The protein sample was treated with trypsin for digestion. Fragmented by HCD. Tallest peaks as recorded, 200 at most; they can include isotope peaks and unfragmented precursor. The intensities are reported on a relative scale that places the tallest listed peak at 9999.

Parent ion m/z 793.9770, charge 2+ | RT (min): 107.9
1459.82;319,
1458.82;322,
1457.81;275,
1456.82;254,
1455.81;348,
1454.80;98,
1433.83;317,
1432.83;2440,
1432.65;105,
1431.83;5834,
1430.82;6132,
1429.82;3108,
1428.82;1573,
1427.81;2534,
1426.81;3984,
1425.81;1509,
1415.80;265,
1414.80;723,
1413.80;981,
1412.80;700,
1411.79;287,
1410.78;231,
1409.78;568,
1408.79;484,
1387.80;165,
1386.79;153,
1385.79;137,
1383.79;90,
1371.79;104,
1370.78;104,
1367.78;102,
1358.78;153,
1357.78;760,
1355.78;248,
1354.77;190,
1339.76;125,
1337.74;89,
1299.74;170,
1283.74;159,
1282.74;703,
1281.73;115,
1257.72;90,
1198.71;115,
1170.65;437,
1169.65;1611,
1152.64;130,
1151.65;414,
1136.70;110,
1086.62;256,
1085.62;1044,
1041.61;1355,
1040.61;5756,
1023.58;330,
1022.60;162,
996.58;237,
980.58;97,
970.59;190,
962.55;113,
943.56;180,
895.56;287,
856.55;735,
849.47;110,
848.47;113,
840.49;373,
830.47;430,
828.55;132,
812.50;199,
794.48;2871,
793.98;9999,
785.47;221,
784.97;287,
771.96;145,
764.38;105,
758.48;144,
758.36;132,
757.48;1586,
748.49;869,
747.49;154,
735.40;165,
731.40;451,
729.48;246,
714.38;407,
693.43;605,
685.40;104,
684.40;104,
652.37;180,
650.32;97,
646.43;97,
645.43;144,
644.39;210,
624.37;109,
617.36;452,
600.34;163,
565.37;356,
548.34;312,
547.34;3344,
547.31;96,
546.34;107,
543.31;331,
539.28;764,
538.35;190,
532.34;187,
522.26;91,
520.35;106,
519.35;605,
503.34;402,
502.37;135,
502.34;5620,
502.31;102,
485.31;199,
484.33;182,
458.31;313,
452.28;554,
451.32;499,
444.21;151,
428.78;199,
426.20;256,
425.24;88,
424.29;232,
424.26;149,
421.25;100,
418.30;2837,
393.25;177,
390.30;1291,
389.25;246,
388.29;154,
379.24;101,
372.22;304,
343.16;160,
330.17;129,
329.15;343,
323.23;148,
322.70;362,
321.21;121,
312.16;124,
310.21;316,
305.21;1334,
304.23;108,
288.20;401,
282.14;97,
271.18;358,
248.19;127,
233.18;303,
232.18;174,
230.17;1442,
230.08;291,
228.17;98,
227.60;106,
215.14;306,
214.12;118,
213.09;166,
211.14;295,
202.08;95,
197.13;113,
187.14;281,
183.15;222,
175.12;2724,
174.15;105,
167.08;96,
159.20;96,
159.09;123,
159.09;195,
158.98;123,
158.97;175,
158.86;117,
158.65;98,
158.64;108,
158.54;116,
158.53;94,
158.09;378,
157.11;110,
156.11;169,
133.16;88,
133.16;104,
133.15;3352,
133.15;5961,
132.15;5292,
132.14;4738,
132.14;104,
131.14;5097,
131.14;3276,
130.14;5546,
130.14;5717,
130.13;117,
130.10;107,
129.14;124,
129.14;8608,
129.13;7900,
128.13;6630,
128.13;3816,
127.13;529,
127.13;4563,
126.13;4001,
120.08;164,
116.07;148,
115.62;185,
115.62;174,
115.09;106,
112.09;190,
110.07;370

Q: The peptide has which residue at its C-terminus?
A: Arginine, R.

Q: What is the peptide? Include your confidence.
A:
#1 (+304.21)-LEPLVNDLTLR, very strong, 99%

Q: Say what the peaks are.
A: 112.09 (immonium R-NH3); 126.13 (reporter); 127.13 (reporter); 127.13 (reporter); 128.13 (reporter); 128.13 (reporter); 129.13 (reporter); 129.14 (reporter); 129.14 (reporter); 130.13 (reporter); 130.14 (reporter); 130.14 (reporter); 131.14 (reporter); 131.14 (reporter); 132.14 (reporter); 132.14 (reporter); 132.15 (reporter); 133.15 (reporter); 133.15 (reporter); 133.16 (reporter); 157.11 (y1-H2O); 158.09 (y1-NH3); 175.12 (y1); 183.15 (PL-CO internal); 187.14 (LT-CO internal); 197.13 (LT-H2O internal); 202.08 (ND-CO internal); 211.14 (PL internal); 214.12 (VN internal); 215.14 (LT internal); 230.08 (ND internal); 271.18 (y2-NH3); 288.20 (y2); 305.21 (cleaved tag); 310.21 (PLV internal); 312.16 (DLT-H2O internal); 329.15 (VND internal); 330.17 (DLT internal); 343.16 (NDL internal); 372.22 (y3-NH3); 389.25 (y3); 390.30 (a1); 418.30 (b1); 424.26 (PLVN internal); 444.21 (NDLT internal); 484.33 (y4-H2O); 485.31 (y4-NH3); 502.34 (y4); 503.34 (y4 M+1); 519.35 (a2); 520.35 (a2 M+1); 539.28 (PLVND internal); 547.34 (b2); 548.34 (b2 M+1); 600.34 (y5-NH3); 617.36 (y5); 644.39 (b3); 652.37 (PLVNDL internal); 714.38 (y6-NH3); 729.48 (a4); 731.40 (y6); 757.48 (b4); 758.48 (b4 M+1); 784.97 (p-H2O²⁺); 785.47 (p-H2O²⁺ M+1); 793.98 (p²⁺); 794.48 (p²⁺ M+1); 828.55 (a5); 830.47 (y7); 856.55 (b5); 943.56 (y8); 970.59 (b6); 1022.60 (y9-H2O); 1023.58 (y9-NH3); 1040.61 (y9); 1041.61 (y9 M+1); 1085.62 (b7); 1086.62 (b7 M+1); 1151.65 (y10-H2O); 1152.64 (y10-NH3); 1169.65 (y10); 1170.65 (y10 M+1); 1198.71 (b8); 1281.73 (b9-H2O); 1299.74 (b9)
Likely also present: (+304.21)-FIQFPLSK(+304.21) [z=2] - 451.32 (y1); 538.35 (y2); 565.37 (b2); 693.43 (b3); 748.49 (y4); 840.49 (b4); 895.56 (y5); 1136.70 (y7)